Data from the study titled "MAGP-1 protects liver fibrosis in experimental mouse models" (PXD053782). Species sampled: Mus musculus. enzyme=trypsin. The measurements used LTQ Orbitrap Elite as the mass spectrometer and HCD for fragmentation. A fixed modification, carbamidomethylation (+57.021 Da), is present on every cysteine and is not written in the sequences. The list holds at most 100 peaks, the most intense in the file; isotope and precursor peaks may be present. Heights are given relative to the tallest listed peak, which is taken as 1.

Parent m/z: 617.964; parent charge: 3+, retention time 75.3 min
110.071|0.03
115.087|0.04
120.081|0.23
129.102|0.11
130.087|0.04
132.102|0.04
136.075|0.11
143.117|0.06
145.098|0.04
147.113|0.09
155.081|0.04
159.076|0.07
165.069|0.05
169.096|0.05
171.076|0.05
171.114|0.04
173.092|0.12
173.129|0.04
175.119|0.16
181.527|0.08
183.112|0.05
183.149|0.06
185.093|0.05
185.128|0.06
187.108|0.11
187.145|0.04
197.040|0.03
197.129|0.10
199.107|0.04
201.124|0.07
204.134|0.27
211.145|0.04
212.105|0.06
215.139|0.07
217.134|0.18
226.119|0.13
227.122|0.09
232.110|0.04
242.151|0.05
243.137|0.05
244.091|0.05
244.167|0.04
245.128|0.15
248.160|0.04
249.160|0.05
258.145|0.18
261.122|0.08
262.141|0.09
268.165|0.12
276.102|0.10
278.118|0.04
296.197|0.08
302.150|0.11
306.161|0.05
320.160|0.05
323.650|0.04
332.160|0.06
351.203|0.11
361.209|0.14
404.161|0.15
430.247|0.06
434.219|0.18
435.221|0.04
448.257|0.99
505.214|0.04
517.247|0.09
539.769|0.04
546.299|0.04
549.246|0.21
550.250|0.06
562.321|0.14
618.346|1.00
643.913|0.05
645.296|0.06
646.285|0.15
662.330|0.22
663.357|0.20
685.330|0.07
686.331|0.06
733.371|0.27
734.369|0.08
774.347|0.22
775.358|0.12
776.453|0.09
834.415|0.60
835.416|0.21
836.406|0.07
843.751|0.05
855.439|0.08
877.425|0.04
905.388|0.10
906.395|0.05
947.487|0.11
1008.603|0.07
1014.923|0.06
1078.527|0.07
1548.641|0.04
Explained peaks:
| m/z | ion |
|---|---|
| 175.119 | y1 |
| 212.105 | b2-CH4SO |
| 276.102 | b2 |
| 306.161 | y2 |
| 404.161 | b3 |
| 434.219 | y3 |
| 435.221 | y3 iso1 |
| 517.247 | b4 |
| 539.769 | y9++ |
| 549.246 | y4 |
| 550.250 | y4 iso1 |
| 645.296 | y5-NH3 |
| 646.285 | b5 |
| 662.330 | y5 |
| 733.371 | y6 |
| 734.369 | y6 iso1 |
| 774.347 | b6 |
| 775.358 | b6 iso1 |
| 834.415 | y7 |
| 835.416 | y7 iso1 |
| 905.388 | b7 |
| 906.395 | b7 iso1 |
| 1078.527 | y9 |
Proposed peptide: M(+15.99)QQLEQMLTALDQMR
Match confidence: 99%
Calculated monoisotopic mass: 1850.8689 Da | Explained intensity: 30% | Backbone bonds with an ion: 13 of 14 | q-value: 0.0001 | Organism: Mus musculus | Order not fixed by the main ion series: M1-Q2